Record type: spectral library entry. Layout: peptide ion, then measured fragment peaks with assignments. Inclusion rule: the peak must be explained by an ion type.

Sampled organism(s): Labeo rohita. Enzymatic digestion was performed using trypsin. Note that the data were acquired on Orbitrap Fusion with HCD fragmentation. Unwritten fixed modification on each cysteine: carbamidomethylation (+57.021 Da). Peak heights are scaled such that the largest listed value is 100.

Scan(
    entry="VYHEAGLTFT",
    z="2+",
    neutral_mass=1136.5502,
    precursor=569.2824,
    data=[(120.080, 100.0, "F immonium"), (136.074, 37.1, "Y immonium"), (853.412, 24.2, "b8-H2O"), (249.121, 19.8, "y2-H2O"), (657.293, 16.6, "b6"), (120.064, 15.9, "y1"), (770.378, 15.5, "b7"), (110.070, 13.4, "H immonium"), (267.132, 13.4, "y2"), (400.198, 12.8, "b3"), (102.054, 9.4, "y1-H2O"), (529.236, 9.1, "b4"), (871.423, 8.8, "b8"), (600.272, 7.7, "b5"), (215.137, 6.4, "internal LT")]
)
Probability correct: 0.99

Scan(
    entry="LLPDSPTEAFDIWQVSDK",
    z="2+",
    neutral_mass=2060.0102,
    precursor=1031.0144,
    data=[(918.424, 100.0, "y16^2 13C"), (300.117, 71.5, "internal PDS"), (917.923, 65.1, "y16^2"), (213.085, 43.6, "internal PD"), (349.169, 43.4, "y3"), (762.373, 40.1, "y6"), (1137.551, 40.0, "y9"), (1208.588, 37.6, "y10"), (1535.730, 36.7, "y13"), (199.179, 33.5, "a2"), (990.482, 27.0, "y8"), (448.237, 27.0, "y4"), (909.418, 22.6, "y16-H2O^2 13C"), (576.294, 20.8, "y5"), (768.870, 20.7, "y13^2 13C"), (875.453, 18.4, "y7"), (768.368, 16.2, "y13^2"), (227.173, 15.4, "b2"), (627.258, 15.2, "internal PDSPTE"), (908.916, 14.8, "y16-H2O^2"), (1337.623, 14.5, "y11"), (803.379, 14.1, "y14-H2O^2 13C"), (811.883, 13.8, "y14^2"), (1623.768, 13.1, "y14 13C"), (802.878, 13.0, "y14-H2O^2"), (1622.754, 12.0, "y14"), (185.090, 11.7, "internal SP"), (1438.686, 10.6, "y12"), (262.137, 10.3, "y2"), (974.465, 9.1, "y17^2"), (147.111, 9.1, "y1"), (282.107, 9.0, "internal PDS-H2O"), (328.148, 8.3, "internal PTE")]
)
Probability correct: 0.99

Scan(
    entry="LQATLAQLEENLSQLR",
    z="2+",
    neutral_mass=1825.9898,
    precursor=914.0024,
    data=[(1300.672, 100.0, "y11"), (1101.573, 94.5, "y9"), (1229.634, 92.2, "y10"), (988.496, 87.2, "y8"), (242.148, 80.3, "b2"), (1413.749, 43.8, "y12"), (1585.847, 33.3, "y14"), (396.222, 32.7, "b4-H2O"), (313.183, 31.0, "b3"), (414.231, 27.5, "b4"), (503.288, 25.8, "y4"), (1212.614, 25.6, "y10-NH3"), (730.411, 24.8, "y6"), (859.460, 21.1, "y7"), (228.133, 20.2, "internal NL"), (1514.809, 17.6, "y13"), (175.118, 14.1, "y1"), (357.212, 12.6, "internal ATLA"), (288.202, 12.2, "y2"), (616.373, 11.1, "y5"), (527.313, 11.1, "b5"), (499.320, 11.0, "a5"), (598.342, 10.8, "b6")]
)
Probability correct: 0.99